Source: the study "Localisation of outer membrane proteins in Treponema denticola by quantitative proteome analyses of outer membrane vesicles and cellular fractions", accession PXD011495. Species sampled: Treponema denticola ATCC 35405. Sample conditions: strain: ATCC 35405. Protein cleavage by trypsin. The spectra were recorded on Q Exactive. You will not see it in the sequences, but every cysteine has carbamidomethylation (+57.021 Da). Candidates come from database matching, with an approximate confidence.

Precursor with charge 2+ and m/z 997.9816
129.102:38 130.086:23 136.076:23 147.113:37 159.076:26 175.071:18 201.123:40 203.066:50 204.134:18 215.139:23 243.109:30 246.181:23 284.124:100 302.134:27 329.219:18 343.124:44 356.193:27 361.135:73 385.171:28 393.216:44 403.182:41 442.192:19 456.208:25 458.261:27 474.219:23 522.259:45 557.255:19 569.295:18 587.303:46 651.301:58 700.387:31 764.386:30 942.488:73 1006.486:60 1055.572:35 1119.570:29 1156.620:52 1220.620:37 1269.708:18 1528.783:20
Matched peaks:
m/z 129.102: y1-H2O
m/z 130.086: y1-NH3
m/z 147.113: y1
m/z 159.076: internal TG
m/z 175.071: a2
m/z 201.123: internal VT
m/z 203.066: b2
m/z 215.139: internal LT
m/z 243.109: internal NQ
m/z 246.181: y2
m/z 284.124: b3-H2O
m/z 302.134: b3
m/z 329.219: y3-CH4SO
m/z 356.193: internal INQ
m/z 361.135: internal TGSD
m/z 385.171: b4-H2O
m/z 393.216: y3
m/z 403.182: b4
m/z 442.192: b5-H2O
m/z 458.261: y4-CH4SO
m/z 522.259: y4
m/z 587.303: y5-CH4SO
m/z 651.301: y5
m/z 700.387: y6-CH4SO
m/z 764.386: y6
m/z 942.488: y8-CH4SO
m/z 1006.486: y8
m/z 1055.572: y9-CH4SO
m/z 1119.570: y9
m/z 1156.620: y10-CH4SO
m/z 1220.620: y10
m/z 1269.708: y11-CH4SO
m/z 1528.783: y14-CH4SO
Candidates, best first: {"DSVTGSDLTINQIEEM(+15.99)VK": "99%"}
PTMs: oxidation on M16
Molecular formula: C82H139N21O34S
Mass error: -1.4 ppm
Bond coverage: 12 of 17
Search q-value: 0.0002
Taxon: Treponema denticola
Neutral mass: 1993.949 Da